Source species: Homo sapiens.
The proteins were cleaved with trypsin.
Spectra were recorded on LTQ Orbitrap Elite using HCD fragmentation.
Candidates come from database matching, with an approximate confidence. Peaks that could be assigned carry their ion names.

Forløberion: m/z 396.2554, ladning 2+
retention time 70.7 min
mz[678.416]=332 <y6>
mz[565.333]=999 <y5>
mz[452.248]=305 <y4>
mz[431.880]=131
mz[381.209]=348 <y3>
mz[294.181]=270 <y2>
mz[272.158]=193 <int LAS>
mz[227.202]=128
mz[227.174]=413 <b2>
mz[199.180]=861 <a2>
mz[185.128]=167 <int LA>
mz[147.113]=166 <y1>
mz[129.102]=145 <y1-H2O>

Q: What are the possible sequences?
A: LLLASFK
Match probability: 99%
Alternative assignments: none in contention

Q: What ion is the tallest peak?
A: m/z 565.333 is due to y5, that is, the last 5 residues (LASFK), charge 1+.

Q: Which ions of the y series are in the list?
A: y1, y2, y3, y4, y5 and y6.